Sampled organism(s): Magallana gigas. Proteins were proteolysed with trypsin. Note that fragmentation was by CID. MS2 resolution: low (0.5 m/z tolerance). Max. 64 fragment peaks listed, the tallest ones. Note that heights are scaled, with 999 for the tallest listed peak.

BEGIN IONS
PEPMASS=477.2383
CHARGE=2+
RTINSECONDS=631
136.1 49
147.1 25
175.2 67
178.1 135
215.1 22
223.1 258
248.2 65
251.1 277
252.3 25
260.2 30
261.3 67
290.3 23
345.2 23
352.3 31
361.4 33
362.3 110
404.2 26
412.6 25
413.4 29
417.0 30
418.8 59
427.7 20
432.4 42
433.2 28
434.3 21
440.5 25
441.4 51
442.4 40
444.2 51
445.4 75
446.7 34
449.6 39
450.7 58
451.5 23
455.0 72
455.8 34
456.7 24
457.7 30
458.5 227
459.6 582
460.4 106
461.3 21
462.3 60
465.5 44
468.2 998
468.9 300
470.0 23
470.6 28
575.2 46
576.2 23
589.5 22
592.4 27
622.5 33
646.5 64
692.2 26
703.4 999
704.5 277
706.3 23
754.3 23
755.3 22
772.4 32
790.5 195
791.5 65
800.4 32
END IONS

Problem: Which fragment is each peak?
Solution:
- 147.1: y1 +K
- 248.2: y2 +T
- 362.3: y3 +N
- 646.5: y6 +GNL
- 703.4: y7 +G
- 790.5: y8 +S
- 251.1: b2 +YS
- 592.4: b6
- 706.3: b7 +N
- 345.2: y3-NH3
- 772.4: y8-H2O
- 223.1: a2
- 468.2: precursor-H2O^2+
- 704.5: y7 isotope
- 791.5: y8 isotope

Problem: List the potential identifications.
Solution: YSGGNLNTK
Certainty: very strong, 99%
Alternative assignments: nothing close

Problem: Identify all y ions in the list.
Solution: y1, y2, y3, y6, y7 and y8.